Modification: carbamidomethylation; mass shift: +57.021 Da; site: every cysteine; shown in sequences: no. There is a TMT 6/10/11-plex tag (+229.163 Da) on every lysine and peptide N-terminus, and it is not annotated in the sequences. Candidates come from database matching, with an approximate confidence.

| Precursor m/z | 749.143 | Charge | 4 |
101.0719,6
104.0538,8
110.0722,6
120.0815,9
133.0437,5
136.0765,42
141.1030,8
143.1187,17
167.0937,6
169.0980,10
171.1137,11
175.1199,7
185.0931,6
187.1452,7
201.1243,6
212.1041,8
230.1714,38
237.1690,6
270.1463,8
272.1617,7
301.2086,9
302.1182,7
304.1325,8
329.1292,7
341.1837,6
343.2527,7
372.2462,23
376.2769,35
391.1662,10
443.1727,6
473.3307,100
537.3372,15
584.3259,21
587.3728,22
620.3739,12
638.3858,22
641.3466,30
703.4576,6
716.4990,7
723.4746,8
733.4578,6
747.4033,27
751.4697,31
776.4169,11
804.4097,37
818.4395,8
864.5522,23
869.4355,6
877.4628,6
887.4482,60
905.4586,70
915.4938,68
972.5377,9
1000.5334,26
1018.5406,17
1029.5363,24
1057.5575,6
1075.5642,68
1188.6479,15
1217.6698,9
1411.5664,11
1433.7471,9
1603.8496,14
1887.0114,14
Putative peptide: AAPDGYTIGISTVSTMAVNPACNPK
Conf.: high
Mods: only the fixed ones
Calculated monoisotopic mass: 2992.5404 Da
Share of listed intensity explained: 76%
Measured neutral mass: 2992.543 Da
Interpreted peaks: 104.05 immonium M, 133.04 immonium C(cam), 136.08 immonium Y, 141.10 internal AP-CO, 143.12 internal IG-CO, 169.10 internal AP, 171.11 internal IG, 201.12 internal IS, 212.10 internal NP, 230.17 tag ion, 237.17 y2++, 272.16 internal TIG, 301.21 b1, 304.13 internal TMA, 329.13 internal PAC, 372.25 b2, 376.28 y1, 391.17 internal STMA, 443.17 internal NPAC, 473.33 y2, 584.33 b4, 587.37 y3, 641.35 b5, 747.40 y4, 776.42 a6, 804.41 b6, 818.44 y5, 877.46 a7, 887.45 b7-H2O, 905.46 b7, 915.49 y6, 1000.53 b8-H2O, 1018.54 b8, 1029.54 y7, 1057.56 b9-H2O, 1075.56 b9, 1188.65 b10

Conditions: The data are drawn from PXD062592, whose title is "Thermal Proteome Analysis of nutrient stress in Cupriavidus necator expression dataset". organism=Cupriavidus necator H16. The sample: strain: H16; material: cells. Peptides were generated by digestion with trypsin. MS instrument: Q Exactive. Fragments with a clear isotope pattern were recalculated as singly charged ions.